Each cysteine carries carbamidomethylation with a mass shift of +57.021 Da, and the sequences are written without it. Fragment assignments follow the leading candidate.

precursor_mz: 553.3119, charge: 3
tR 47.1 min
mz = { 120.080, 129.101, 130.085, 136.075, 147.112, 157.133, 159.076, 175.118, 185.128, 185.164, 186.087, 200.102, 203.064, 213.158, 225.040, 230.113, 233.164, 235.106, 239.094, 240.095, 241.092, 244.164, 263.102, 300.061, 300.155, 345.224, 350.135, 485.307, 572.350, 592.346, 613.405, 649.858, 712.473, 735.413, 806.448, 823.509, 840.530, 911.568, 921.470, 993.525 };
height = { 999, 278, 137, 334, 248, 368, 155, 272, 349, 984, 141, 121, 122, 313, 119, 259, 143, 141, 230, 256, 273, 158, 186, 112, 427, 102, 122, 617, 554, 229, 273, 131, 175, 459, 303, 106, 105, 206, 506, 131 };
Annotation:
y1	147.11
y5	485.31
y6	613.41
y7	712.47
y8	840.53
y9	911.57
y12++	592.35
y13++	649.86
b2	213.16
y1-H2O	129.10
y1-NH3	130.09
y8-NH3	823.51
a2	185.16
internal GQ	186.09
internal QA	200.10
internal DS	203.06
internal FD-CO	235.11
internal FD	263.10
internal FDS	350.14
F immonium	120.08
Candidates, best first:
1. VLFDSGQAQVKPAGLK (firm)
Modified residues: none | Backbone bonds with an ion: 9 of 15 | Precursor neutral mass: 1656.914 Da | Order not shown by the fragments: V1-L2, S5-Q7, P12-L15

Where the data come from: The sample was obtained from Nitrospira moscoviensis. Conditions of this sample: run type: fraction series; strain: M-1; genome: NZ_CP011801.1; material: cells; medium: NOB mineral salts medium with nitrite; setting: membrane bioreactor, steady state; extract: soluble protein fraction, high pH reversed-phase fractionated; fraction: high pH fraction 8. Enzymatic digestion was performed using trypsin. Recorded on Q Exactive.